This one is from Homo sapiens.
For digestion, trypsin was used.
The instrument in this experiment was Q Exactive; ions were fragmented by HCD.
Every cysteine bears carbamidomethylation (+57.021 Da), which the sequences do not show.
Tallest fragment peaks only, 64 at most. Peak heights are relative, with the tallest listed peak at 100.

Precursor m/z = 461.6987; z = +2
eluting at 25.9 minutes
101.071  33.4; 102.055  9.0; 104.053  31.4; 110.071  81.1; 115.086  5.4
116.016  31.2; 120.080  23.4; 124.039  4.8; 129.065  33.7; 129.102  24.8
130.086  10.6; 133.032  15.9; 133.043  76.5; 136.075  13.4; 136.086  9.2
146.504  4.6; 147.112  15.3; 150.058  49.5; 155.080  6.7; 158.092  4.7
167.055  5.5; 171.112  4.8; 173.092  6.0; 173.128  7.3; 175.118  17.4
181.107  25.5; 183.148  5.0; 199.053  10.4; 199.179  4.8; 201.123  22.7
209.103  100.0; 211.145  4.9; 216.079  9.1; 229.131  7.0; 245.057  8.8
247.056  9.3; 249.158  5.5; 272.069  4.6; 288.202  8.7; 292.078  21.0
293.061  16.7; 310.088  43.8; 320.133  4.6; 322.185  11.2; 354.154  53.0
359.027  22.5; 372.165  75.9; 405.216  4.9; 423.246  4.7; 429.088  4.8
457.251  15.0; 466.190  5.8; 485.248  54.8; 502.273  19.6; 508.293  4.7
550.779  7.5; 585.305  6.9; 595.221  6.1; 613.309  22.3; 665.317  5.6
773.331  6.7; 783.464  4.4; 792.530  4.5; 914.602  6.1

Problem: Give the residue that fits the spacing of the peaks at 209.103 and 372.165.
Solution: The observed gap, 163.062, agrees with the residue mass of tyrosine (Y), 163.063.

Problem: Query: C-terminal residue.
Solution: Residue: methionine (M).

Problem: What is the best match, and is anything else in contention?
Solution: HAYLQCM
Assignment confidence: fairly confident, 95%

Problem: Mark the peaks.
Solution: 101.071 = immonium Q; 104.053 = immonium M; 110.071 = immonium H; 133.043 = immonium C(cam); 136.075 = immonium Y; 150.058 = y_1; 181.107 = a_2; 209.103 = b_2; 292.078 = y_2-H2O; 310.088 = y_2; 354.154 = b_3-H2O; 372.165 = b_3; 457.251 = a_4; 485.248 = b_4; 613.309 = b_5; 773.331 = b_6

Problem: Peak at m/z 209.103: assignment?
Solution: m/z 209.103 is labelled b_2, which refers to the first 2 residues (HA), charge 1+.

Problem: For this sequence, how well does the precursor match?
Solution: That is an error of -0.9 ppm, since the calculated m/z is 461.6991.

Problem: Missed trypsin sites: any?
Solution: No.